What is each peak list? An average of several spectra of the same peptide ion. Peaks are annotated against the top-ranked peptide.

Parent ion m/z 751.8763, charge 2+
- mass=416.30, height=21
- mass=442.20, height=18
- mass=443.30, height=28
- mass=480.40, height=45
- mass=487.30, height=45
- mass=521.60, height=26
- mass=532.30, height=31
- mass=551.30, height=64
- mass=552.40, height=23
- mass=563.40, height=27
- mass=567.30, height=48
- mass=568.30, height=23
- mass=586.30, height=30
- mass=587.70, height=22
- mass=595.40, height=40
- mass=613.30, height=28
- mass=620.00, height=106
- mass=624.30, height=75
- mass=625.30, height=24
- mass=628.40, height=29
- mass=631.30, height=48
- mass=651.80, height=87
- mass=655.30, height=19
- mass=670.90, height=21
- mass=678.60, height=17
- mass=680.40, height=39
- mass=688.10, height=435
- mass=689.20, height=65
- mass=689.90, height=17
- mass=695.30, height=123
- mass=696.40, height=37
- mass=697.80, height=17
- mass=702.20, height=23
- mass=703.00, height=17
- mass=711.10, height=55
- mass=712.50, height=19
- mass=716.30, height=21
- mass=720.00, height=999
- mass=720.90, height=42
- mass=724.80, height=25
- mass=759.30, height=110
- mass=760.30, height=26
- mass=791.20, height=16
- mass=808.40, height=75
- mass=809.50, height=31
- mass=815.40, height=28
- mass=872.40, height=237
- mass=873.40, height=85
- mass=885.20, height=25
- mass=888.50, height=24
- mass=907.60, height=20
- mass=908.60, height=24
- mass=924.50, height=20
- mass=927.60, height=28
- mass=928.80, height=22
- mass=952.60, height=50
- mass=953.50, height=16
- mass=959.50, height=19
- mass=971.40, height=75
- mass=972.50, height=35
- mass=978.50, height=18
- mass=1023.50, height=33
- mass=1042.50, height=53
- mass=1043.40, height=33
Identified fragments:
ion	m/z
y5	551.30
y6 +H	688.10
y7 +A	759.30
y8 +L	872.40
y9 +V	971.40
y10 +A	1042.50
y12^2 +LM[+15.9949]	651.80
b5	532.30
b6 +V	631.30
b8 +LA	815.40
b9 +H	952.60
b10 +A	1023.50
b4-H2O	443.30
b6-H2O	613.30
y5+i	552.40
y6+i	689.20
y7+i	760.30
y8+i	873.40
y9+i	972.50
y10+i	1043.40
Peptide candidates:
1. AELM[+15.9949]AVLAHAGM[+15.9949]TR (high, 99%)
Modifications: oxidation on M4 and oxidation on M12
Formula: C62H107N19O20S2
Backbone bonds with an ion: 8 of 13
Species: Escherichia coli

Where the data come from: Sample organism: Escherichia coli. Peptides were fragmented with CID. Fragments were measured at unit resolution, so match them within 0.5 m/z.